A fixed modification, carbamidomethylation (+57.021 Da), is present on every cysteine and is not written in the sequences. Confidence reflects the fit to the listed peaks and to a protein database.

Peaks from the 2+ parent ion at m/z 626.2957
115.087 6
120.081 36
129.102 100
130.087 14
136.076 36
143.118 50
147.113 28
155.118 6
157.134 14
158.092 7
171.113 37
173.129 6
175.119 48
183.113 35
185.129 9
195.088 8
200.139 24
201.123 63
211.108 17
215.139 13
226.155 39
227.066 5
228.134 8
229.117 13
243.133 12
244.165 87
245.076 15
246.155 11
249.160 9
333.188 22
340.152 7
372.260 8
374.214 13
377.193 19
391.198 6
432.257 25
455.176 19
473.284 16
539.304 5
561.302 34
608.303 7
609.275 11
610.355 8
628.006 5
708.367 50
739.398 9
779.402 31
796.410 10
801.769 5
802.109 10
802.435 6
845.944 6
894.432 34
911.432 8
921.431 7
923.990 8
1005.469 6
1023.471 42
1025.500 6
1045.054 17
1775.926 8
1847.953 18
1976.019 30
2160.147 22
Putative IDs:
* EVEDAFEVSAR | very high, 99%
Molecular formula: C53H82N14O21
Theoretical neutral mass: 1250.5779 Da
Error: -0.8 ppm
Share of listed intensity explained: 36%
Bond coverage: 9 of 10
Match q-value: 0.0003
Protein match: Enoyl reductase (ER) domain-containing protein (LOC100834423, I1I971)
Observed mass: 1250.577 Da
Order not shown by the fragments: E1-V2
What each peak is: Imm-F at 120.08; y1-17 at 158.09; y1 at 175.12; a2 at 201.12; b2-18 at 211.11; b2 at 229.12; y2 at 246.16; y3 at 333.19; b3-18 at 340.15; y4 at 432.26; b4-18 at 455.18; y5 at 561.30; y6 at 708.37; y7 at 779.40; y8 at 894.43; y9-18 at 1005.47; y9 at 1023.47

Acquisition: In terms of species, the sample is from Brachypodium distachyon. Sample conditions: material: leaf; health: healthy; extract: co-immunoprecipitation eluate, in-gel trypsin digest. The protease here was trypsin. Tandem mass spectra were obtained on Q Exactive HF. Note that fragments of known charge are reported as if singly charged.